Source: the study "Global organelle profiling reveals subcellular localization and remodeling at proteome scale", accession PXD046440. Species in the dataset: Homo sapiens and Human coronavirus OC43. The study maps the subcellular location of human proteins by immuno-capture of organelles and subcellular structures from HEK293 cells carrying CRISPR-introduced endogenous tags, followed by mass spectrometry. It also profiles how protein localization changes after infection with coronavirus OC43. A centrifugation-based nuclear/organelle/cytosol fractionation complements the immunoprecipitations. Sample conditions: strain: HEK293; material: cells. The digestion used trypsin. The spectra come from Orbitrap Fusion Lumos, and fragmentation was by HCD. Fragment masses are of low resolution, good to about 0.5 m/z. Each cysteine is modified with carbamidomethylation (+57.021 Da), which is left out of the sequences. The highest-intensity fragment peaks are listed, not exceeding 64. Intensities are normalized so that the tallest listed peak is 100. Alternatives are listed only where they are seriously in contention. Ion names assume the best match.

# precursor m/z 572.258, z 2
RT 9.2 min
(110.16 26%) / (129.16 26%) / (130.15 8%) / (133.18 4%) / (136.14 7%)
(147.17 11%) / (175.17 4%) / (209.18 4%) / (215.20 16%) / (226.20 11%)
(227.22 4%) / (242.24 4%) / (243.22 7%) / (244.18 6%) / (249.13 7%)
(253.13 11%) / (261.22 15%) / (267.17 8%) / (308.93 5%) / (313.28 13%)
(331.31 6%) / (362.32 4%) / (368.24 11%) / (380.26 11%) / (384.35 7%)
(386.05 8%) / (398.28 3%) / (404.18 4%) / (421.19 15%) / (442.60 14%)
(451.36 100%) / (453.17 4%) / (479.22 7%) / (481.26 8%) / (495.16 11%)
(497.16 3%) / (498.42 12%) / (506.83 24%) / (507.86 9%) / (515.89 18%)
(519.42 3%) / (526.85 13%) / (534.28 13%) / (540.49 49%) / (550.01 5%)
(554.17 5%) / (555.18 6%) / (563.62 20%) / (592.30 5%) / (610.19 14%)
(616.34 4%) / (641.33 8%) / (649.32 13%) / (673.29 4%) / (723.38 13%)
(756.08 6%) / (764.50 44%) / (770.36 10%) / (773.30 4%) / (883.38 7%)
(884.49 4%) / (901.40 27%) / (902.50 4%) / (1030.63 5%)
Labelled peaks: 110.16 H immonium; 129.16 y1-H2O; 147.17 y1; 215.20 a2; 261.22 y2; 380.26 b3; 404.18 y3-NH3; 421.19 y3; 451.36 y7++; 495.16 b4; 506.83 y8-H2O++; 515.89 y8++; 534.28 y4; 563.62 prec-H2O++; 592.30 b5-H2O; 610.19 b5; 649.32 y5; 723.38 b6; 764.50 y6; 901.40 y7; 902.50 y7 iso1
Putative peptide: IEHDDICNK
Probability: 99%
Also possible: none
Mods: only the fixed ones | Protein: Mitogen-activated protein kinase kinase kinase 21 (MAP3K21, Q5TCX8) | Location: 275-283 | Residues the ladder does not order: none